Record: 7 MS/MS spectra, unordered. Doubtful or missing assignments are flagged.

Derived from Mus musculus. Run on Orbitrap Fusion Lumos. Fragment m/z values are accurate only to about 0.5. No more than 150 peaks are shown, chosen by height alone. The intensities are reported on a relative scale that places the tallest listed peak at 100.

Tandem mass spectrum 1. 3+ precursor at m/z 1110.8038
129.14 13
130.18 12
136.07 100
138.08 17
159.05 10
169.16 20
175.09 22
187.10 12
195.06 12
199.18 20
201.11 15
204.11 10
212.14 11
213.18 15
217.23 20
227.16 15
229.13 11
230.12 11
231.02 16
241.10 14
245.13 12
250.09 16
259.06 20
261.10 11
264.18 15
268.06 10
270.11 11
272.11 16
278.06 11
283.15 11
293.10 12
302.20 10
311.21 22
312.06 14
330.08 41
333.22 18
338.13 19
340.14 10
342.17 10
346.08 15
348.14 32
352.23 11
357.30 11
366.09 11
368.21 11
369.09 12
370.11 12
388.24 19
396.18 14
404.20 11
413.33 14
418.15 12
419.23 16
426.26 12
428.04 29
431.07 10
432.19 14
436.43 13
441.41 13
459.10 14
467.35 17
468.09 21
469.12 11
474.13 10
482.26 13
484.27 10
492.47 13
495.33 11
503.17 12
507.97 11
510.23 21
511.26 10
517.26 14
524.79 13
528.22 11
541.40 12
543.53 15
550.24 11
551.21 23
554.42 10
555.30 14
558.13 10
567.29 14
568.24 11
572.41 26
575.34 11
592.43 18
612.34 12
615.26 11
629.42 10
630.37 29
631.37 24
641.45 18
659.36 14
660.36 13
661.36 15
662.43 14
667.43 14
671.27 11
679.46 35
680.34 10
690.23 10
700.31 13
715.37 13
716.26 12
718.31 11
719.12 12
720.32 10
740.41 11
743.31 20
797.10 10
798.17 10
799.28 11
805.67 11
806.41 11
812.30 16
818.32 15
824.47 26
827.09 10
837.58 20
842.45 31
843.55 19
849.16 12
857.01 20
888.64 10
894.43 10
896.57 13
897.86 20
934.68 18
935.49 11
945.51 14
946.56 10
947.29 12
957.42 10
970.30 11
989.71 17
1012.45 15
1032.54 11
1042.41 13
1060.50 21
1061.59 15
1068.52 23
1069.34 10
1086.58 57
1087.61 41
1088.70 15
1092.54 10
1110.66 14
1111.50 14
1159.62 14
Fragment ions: no ion series assigned
Assignment: no reliable match
Measured neutral mass: 3329.390 Da

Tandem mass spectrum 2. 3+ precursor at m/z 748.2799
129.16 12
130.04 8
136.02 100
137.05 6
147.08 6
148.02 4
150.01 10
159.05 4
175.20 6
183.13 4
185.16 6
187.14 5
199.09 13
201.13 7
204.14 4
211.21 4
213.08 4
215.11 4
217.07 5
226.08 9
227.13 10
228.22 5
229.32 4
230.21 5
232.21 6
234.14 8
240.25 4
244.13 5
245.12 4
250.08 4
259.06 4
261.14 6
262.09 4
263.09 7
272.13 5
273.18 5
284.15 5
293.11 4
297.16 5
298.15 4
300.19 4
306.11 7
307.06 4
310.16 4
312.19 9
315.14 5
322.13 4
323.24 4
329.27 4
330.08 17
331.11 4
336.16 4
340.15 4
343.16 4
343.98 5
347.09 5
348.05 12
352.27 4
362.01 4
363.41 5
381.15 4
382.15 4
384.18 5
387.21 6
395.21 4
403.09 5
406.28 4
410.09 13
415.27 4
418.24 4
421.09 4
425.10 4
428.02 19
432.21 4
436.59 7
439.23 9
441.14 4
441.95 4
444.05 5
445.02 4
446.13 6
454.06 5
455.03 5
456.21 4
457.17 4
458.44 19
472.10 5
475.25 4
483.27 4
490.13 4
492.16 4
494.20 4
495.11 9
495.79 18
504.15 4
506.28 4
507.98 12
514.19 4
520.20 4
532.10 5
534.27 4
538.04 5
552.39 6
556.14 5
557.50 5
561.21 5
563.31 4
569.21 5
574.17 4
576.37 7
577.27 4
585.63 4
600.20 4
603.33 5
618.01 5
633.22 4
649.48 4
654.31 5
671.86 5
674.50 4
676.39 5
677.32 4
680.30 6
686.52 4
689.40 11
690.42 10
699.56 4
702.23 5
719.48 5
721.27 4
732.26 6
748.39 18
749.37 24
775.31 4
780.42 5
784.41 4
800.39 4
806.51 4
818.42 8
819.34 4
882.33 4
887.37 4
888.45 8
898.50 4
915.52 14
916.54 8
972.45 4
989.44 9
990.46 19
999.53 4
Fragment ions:
ion	m/z
y1	147.08
y2	234.14
y4	475.25
y5	576.37
y6	689.40
y7	818.42
y8	915.52
b3	315.14
b5	569.21
y1-H2O	129.16
y5 13C	577.27
y7 13C	819.34
y8 13C	916.54
Assignment: KVSS[Phospho]SS[Phospho]S[Phospho]ES[Phospho]EPELTQLSK, probability 0.25 / KVSSS[Phospho]S[Phospho]S[Phospho]ES[Phospho]EPELTQLSK, probability 0.15 / KVS[Phospho]SSS[Phospho]S[Phospho]ES[Phospho]EPELTQLSK, probability 0.10 / KVSS[Phospho]S[Phospho]SS[Phospho]ES[Phospho]EPELTQLSK, probability 0.10
Measured neutral mass: 2241.818 Da

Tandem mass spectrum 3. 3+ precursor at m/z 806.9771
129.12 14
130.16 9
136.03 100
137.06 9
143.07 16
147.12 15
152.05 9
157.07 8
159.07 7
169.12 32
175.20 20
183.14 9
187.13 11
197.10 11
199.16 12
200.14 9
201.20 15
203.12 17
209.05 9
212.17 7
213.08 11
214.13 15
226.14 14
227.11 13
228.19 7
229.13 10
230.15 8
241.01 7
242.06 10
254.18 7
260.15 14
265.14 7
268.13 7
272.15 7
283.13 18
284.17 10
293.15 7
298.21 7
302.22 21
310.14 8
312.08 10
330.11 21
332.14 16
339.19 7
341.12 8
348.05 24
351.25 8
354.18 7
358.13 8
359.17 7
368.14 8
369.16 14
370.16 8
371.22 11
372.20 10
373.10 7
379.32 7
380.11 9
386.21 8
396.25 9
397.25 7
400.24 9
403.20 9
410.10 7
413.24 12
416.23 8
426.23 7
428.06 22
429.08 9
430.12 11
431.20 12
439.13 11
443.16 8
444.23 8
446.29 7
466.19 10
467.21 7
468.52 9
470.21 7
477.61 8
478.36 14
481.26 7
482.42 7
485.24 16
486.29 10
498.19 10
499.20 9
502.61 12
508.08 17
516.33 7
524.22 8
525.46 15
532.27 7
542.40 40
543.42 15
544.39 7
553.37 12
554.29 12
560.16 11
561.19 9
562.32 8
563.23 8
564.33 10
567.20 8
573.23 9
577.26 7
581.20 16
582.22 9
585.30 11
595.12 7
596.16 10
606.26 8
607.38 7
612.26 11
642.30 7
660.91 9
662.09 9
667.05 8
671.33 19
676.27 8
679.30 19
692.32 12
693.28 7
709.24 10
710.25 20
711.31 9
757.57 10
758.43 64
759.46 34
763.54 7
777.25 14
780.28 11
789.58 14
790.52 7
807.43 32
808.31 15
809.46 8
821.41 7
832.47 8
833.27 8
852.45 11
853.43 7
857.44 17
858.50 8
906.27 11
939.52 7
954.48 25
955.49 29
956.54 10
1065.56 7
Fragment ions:
ion	m/z
y1	147.12
y2	260.15
y4	485.24
y6	671.33
y7	758.43
y8	857.44
y9	954.48
b2	203.12
b3	302.22
b4	431.20
b5	560.16
y5 or y10++	542.40
y7 13C	759.46
y8 13C	858.50
Assignment: SDVEEPDS[Phospho]S[Phospho]DDEPVSEGPQLK, probability 0.99
Protein: Ceramide synthase 4 (Cers4, Q9D6J1); Location: 342-362; Measured neutral mass: 2417.909 Da

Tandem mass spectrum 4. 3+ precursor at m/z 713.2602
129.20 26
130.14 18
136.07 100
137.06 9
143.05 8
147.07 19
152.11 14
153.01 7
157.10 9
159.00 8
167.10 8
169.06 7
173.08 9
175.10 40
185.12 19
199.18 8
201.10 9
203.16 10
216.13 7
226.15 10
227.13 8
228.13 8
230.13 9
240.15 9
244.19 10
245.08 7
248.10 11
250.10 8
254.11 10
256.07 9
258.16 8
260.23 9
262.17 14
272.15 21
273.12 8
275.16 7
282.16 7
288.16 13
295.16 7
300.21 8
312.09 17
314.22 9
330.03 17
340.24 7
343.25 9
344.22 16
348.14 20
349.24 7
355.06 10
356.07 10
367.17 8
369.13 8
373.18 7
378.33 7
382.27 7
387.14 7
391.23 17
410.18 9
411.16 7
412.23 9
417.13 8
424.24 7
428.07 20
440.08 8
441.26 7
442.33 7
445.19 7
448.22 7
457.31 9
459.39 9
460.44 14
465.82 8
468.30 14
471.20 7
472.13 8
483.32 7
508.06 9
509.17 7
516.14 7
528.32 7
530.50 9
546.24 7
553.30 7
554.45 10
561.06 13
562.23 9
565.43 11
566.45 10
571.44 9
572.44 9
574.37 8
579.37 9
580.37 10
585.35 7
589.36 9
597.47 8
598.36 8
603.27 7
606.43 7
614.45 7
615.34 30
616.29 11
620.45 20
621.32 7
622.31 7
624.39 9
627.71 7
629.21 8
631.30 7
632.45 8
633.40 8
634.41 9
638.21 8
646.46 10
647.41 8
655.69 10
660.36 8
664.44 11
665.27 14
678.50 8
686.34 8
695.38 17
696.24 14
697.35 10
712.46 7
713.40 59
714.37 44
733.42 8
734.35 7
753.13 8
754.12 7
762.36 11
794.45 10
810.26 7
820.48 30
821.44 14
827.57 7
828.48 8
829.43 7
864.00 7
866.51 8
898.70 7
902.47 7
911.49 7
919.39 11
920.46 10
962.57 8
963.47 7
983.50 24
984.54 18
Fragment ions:
ion	m/z
y2	262.17
y3	391.23
y6	733.42
y7	820.48
y8	983.50
y9++	561.06
y10++	589.36
b2	203.16
y2-H2O	244.19
y5-NH3	603.27
b2-H2O	185.12
b4-H3PO4	387.14
y1 or a2	175.10
immonium Y	136.07
y7 13C	821.44
y8 13C	984.54
Assignment: DSDS[Phospho]MEDTGHYSINDESR, probability 0.70 / DS[Phospho]DSMEDTGHYSINDESR, probability 0.20 / DSDSMEDT[Phospho]GHYSINDESR, probability 0.10
Protein: DDB1- and CUL4-associated factor 8 (Dcaf8, Q8N7N5); Location: 78-95; Measured neutral mass: 2136.759 Da

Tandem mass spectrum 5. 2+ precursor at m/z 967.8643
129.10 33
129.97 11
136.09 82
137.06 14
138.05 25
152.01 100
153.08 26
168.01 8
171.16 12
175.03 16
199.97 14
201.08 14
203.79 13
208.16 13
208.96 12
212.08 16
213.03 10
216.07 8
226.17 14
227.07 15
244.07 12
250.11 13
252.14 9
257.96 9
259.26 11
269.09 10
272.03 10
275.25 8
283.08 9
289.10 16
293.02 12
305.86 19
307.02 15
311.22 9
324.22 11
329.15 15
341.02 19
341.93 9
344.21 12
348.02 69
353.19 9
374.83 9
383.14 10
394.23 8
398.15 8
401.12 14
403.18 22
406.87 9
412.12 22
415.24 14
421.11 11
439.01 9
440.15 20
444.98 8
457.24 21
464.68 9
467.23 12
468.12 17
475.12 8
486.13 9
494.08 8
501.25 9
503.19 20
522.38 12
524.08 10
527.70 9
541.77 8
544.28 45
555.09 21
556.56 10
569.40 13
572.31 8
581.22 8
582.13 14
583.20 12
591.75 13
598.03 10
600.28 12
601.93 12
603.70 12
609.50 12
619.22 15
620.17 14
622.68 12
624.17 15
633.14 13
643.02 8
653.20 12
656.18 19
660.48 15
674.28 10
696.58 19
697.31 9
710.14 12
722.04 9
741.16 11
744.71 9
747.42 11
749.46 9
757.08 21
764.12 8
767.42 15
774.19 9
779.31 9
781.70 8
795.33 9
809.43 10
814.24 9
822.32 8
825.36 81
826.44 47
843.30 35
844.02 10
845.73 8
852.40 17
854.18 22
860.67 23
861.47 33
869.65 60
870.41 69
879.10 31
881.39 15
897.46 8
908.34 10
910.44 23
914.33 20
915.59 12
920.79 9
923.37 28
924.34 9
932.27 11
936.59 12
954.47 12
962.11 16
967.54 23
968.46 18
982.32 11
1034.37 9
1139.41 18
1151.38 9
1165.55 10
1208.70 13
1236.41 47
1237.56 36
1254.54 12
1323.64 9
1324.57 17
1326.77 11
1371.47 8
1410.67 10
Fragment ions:
ion	m/z
y1	175.03
y6	757.08
b2	199.97
b3	329.15
b5	503.19
b6	600.28
b9	914.33
y2-H3PO4	244.07
y4-H3PO4	415.24
y5-H3PO4	544.28
y8-H3PO4	923.37
b3-H2O	311.22
b4-H2O	398.15
b5-NH3	486.13
b7-NH3	697.31
b8-H2O	767.42
b9-NH3	897.46
b13-H3PO4	1324.57
a5	475.12
a6	572.31
Assignment: KAESSPNAEPS[Phospho]DEGNS[Phospho]R, probability 0.80 / KAESS[Phospho]PNAEPSDEGNS[Phospho]R, probability 0.10 / KAES[Phospho]SPNAEPSDEGNS[Phospho]R, probability 0.05
Protein: SPARC-like protein 1 (Sparcl1, P70663); Location: 396-412; Measured neutral mass: 1933.714 Da

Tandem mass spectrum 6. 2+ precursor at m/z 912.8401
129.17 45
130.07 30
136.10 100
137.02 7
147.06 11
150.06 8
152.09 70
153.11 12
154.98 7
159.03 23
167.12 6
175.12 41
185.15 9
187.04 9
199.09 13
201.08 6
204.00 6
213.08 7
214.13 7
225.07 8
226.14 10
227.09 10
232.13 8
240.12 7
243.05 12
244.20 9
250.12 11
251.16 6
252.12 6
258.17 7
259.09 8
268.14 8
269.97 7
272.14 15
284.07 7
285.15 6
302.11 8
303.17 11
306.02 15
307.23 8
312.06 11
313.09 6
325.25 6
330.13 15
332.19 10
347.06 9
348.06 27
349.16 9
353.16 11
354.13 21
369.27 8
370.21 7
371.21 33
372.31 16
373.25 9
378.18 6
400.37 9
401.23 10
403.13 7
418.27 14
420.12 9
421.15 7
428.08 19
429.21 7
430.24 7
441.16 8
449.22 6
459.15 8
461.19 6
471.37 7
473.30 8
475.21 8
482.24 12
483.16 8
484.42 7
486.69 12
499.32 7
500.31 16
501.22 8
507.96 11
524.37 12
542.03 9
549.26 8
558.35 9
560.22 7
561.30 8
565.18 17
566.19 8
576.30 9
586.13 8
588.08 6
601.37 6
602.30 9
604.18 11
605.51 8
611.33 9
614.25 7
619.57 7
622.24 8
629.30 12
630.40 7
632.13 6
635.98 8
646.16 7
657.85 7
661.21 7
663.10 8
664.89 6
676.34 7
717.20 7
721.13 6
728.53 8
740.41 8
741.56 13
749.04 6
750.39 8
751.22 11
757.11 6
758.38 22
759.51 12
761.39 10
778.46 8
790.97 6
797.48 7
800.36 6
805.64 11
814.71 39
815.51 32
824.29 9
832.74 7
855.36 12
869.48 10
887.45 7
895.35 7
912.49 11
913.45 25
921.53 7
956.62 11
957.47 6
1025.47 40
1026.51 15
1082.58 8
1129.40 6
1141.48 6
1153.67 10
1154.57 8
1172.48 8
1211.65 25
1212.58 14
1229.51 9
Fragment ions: no ion series assigned
Assignment: not identified
Measured neutral mass: 1823.666 Da

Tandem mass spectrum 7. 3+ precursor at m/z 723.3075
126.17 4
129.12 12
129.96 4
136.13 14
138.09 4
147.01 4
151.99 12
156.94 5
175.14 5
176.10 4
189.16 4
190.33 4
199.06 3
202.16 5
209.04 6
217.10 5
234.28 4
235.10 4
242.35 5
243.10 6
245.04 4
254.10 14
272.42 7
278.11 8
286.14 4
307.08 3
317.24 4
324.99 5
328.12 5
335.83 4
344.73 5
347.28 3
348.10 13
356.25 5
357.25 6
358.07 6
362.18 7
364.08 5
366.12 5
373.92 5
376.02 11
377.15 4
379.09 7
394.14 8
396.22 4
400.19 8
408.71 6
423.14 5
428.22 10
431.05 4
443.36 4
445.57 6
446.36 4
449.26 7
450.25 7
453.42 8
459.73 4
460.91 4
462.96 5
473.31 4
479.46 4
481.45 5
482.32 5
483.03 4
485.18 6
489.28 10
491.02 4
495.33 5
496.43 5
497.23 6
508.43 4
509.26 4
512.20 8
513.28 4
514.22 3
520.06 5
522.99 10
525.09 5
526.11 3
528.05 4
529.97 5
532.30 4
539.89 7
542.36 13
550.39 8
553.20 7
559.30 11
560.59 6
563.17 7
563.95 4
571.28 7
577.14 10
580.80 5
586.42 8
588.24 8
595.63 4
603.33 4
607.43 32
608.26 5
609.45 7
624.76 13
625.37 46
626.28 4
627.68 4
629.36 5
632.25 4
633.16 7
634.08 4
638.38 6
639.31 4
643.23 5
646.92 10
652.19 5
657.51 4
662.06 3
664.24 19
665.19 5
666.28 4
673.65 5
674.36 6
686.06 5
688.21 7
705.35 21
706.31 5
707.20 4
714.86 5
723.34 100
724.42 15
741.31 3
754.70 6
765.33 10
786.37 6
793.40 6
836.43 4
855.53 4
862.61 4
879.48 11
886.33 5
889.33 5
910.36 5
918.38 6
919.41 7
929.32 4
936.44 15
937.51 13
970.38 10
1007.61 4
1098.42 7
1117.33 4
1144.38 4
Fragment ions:
ion	m/z
y1	147.01
y2	234.28
y4	362.18
y5	449.26
y6	563.17
y7	664.24
y8	765.33
y9	879.48
y10	936.44
b2	243.10
b11-H3PO4++	532.30
y7 13C	665.19
Assignment: KNS[Phospho]TSSTSNSSAGNTTNSAGSK, probability 0.25 / KNSTSSTSNS[Phospho]SAGNTTNSAGSK, probability 0.25 / KNSTSSTS[Phospho]NSSAGNTTNSAGSK, probability 0.15 / KNSTS[Phospho]STSNSSAGNTTNSAGSK, probability 0.10
Measured neutral mass: 2166.901 Da